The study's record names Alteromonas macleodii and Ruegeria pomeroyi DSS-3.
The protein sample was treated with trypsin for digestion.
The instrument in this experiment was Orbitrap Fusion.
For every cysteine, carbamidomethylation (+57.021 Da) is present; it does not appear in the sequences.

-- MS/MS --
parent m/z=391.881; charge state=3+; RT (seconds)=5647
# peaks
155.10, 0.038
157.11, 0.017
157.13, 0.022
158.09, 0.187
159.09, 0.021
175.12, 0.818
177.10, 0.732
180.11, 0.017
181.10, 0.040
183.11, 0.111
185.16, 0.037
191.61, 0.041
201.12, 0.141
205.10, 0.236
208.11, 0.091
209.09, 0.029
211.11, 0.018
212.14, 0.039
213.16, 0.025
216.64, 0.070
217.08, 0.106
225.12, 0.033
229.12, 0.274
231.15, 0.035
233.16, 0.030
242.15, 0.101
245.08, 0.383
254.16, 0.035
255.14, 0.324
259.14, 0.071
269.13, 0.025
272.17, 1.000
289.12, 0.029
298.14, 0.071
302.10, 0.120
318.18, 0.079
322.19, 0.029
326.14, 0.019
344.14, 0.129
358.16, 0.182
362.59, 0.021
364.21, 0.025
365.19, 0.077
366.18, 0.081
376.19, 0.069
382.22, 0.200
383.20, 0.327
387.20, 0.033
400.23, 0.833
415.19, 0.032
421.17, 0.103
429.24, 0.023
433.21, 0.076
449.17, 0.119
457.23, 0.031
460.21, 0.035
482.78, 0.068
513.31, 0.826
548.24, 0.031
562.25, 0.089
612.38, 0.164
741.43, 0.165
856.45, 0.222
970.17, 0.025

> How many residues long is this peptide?
10 residues.

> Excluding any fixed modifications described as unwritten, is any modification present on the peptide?
No, none.

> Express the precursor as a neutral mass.
Applying (m/z − 1.00728) × 3 yields 1172.621 Da.

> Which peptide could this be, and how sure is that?
GFIDEVIQPR
Confidence: 99%

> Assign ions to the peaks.
175.12 is y1 | 272.17 is y2 | 400.23 is y3 | 513.31 is y4 | 612.38 is y5 | 741.43 is y6 | 856.45 is y7 | 205.10 is b2 | 318.18 is b3 | 433.21 is b4 | 562.25 is b5 | 157.11 is y1-H2O | 158.09 is y1-NH3 | 254.16 is y2-H2O | 255.14 is y2-NH3 | 382.22 is y3-H2O | 383.20 is y3-NH3 | 177.10 is a2 | 185.16 is internal VI-CO | 201.12 is internal ID-CO | 213.16 is internal VI | 217.08 is internal DE-CO | 229.12 is internal ID | 242.15 is internal IQ | 245.08 is internal DE | 326.14 is internal DEV-H2O | 344.14 is internal DEV | 358.16 is internal IDE | 376.19 is internal FID | 457.23 is internal IDEV

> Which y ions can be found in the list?
y1, y2, y3, y4, y5, y6 and y7.

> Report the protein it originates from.
Propionyl-CoA carboxylase beta chain (pccB, Q5LUG0, Ruegeria pomeroyi), residues 471 to 480.

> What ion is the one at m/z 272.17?
The peak at m/z 272.17 belongs to y2, i.e. the last 2 residues (PR), charge 1+.